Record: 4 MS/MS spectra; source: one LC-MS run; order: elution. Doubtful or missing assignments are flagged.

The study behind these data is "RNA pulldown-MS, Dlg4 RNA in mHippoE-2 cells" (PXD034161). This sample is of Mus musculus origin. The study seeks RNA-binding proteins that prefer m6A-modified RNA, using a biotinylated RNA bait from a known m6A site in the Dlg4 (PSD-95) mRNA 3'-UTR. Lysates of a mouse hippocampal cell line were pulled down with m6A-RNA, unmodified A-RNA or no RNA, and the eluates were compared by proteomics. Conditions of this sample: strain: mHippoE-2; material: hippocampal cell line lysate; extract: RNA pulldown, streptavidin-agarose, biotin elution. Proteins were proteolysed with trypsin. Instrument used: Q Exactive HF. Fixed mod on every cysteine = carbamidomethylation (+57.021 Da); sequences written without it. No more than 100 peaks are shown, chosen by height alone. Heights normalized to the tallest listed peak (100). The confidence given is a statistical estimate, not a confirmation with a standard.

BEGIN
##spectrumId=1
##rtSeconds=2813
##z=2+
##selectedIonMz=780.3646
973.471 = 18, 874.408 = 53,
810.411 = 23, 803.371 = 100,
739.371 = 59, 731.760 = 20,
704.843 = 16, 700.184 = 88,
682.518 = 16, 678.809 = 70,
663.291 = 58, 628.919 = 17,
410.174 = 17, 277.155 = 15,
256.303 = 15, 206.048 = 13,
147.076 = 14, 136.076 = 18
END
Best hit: IYYM(ox)VAPSPEAM(ox)R, 0.90
Modifications: oxidation on M4 and oxidation on M12
Bonds covered: 4 of 12
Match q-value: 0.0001
Protein's organism: Mus musculus
Annotation:
803.37	y(7)
874.41	y(8)
973.47	y(9)
277.16	b(2)
739.37	y(7)-CH4SO
810.41	y(8)-CH4SO
410.17	int YM(ox)V
136.08	immonium Y

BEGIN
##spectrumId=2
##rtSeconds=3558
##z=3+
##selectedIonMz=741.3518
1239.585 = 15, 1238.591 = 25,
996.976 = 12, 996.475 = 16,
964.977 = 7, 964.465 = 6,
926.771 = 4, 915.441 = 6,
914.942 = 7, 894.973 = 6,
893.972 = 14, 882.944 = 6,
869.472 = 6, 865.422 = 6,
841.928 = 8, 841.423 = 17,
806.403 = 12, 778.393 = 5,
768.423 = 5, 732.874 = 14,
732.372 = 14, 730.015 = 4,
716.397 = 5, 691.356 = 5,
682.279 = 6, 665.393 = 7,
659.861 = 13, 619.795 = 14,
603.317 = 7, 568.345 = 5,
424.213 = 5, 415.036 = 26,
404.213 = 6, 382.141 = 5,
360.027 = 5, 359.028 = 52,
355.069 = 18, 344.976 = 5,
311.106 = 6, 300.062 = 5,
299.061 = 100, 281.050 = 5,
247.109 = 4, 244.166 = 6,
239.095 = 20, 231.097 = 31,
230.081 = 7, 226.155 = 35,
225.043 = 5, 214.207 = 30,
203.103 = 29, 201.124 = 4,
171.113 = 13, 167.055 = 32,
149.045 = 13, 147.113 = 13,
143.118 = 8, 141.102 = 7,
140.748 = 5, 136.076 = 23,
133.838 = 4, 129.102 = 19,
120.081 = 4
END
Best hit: TEYM(ox)AFPKPFESSSSLGAEK, 0.99
Modifications: oxidation on M4
Bonds covered: 10 of 19
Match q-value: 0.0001
Protein's organism: Mus musculus
Annotation:
147.11	y(1)
404.21	y(4)
691.36	y(7)
778.39	y(8)
865.42	y(9)
1238.59	y(12)
619.80	y(12)²⁺
732.37	y(14)²⁺
841.42	y(16)²⁺
914.94	y(17)²⁺
996.48	y(18)²⁺
231.10	b(2)
129.10	y(1)-H2O
424.21	y(9)-H2O²⁺
882.94	y(17)-CH4SO²⁺
203.10	a(2)
382.14	int YM(ox)A
120.08	immonium F
136.08	immonium Y
732.87	y(14)²⁺ M+1
841.93	y(16)²⁺ M+1
915.44	y(17)²⁺ M+1
996.98	y(18)²⁺ M+1
1239.59	y(12) M+1

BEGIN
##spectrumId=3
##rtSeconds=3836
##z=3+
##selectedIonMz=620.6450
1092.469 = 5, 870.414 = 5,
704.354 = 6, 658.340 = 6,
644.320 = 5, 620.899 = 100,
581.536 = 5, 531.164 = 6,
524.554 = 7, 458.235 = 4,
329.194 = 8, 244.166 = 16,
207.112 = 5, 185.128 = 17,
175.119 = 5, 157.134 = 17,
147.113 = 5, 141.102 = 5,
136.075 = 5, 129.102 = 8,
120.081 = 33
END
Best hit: AIAPPYSLCQTGEDLPK, 0.90
Modifications: only the fixed ones
Bonds covered: 4 of 16
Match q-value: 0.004
Protein's organism: Mus musculus
Annotation:
147.11	y(1)
244.17	y(2)
658.34	y(6)
185.13	b(2)
129.10	y(1)-H2O
870.41	y(8)-NH3
157.13	a(2)
136.08	immonium Y

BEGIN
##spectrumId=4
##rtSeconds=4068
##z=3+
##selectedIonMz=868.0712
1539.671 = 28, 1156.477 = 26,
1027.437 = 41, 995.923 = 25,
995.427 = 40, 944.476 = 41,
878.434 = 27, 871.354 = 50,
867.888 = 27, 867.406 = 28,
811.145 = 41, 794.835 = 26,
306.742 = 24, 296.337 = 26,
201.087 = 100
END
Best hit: AELSVLSAQTAM(ox)EVEGVGEDEEHR, 0.60; or something else, 0.40
Annotation:
871.35	y(7)
1027.44	y(9)
1156.48	y(10)
995.43	y(18)²⁺
201.09	b(2)
995.92	y(18)²⁺ M+1